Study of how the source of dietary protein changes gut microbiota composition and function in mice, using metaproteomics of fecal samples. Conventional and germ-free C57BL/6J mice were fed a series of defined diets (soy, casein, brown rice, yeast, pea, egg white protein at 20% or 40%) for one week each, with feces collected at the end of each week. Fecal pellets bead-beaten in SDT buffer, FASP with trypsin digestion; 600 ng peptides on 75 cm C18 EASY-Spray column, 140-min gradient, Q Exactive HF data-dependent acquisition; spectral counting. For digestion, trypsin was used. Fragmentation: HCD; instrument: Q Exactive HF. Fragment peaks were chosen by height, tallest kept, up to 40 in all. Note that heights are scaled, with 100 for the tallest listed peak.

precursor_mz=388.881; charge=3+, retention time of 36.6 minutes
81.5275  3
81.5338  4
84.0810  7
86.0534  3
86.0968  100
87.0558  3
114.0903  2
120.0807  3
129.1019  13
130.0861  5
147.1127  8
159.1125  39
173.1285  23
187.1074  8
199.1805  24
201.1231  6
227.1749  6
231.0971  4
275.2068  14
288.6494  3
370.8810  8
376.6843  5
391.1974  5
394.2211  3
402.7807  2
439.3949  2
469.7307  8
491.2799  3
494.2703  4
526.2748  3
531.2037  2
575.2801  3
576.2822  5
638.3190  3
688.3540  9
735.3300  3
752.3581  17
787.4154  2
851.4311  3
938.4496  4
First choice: ILSVNM(ox)TDKK (99%)
Mods: oxidation on M6 | Calculated mass: 1163.6220 Da | Matched intensity: 71%
Fragment assignments: 86.0968 imm(L/I) | 199.1805 a2 | 173.1285 int LS-CO | 752.3581 y6 | 275.2068 y2 | 129.1019 y1-H2O | 469.7307 y8 2+ | 147.1127 y1 | 187.1074 y3-NH3 2+ | 84.0810 imm(K-NH3) | 201.1231 int LS | 227.1749 b2 | 376.6843 y6 2+ | 130.0861 y1-NH3 | 938.4496 y8 | 87.0558 imm(N) | 491.2799 y4 | 851.4311 y7 | 638.3190 y5 | 735.3300 y6-NH3 | 526.2748 y9 2+